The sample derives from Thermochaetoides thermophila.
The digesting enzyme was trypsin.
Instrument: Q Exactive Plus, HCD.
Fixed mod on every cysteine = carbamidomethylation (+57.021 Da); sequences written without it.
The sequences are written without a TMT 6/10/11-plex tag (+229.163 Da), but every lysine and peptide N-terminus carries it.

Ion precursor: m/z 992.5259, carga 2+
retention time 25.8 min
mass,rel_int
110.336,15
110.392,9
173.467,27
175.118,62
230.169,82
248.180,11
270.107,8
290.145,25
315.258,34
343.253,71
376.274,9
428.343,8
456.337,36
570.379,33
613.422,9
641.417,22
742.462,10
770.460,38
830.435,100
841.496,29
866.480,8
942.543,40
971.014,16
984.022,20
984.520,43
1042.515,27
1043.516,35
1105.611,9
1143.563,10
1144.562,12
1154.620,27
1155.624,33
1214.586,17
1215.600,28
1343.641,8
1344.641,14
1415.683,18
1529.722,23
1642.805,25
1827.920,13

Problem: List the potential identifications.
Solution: LLNAEATPDGLQLEDR
Match confidence: 99%

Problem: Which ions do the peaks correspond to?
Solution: 830.435 -> y7 | 230.169 -> cleaved tag | 343.253 -> b1 | 175.118 -> y1 | 984.520 -> precursor-NH3 2+ isotope | 942.543 -> b7 | 770.460 -> b5 | 456.337 -> b2 | 315.258 -> a1 | 1155.624 -> b9 isotope | 570.379 -> b3 | 841.496 -> b6 | 1154.620 -> b9 | 1042.515 -> y9 | 290.145 -> y2 | 641.417 -> b4 | 984.022 -> precursor-NH3 2+ | 1144.562 -> y10 isotope | 742.462 -> a5 | 1143.563 -> y10 | 613.422 -> a4 | 428.343 -> a2 | 270.107 -> internal PDG | 1343.641 -> y12

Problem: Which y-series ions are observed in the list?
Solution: y1, y2, y7, y9, y10 and y12.

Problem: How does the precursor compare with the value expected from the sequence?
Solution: Referenced to the computed m/z of 992.5311, the error is -5.2 ppm.

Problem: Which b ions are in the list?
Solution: b1, b2, b3, b4, b5, b6, b7 and b9.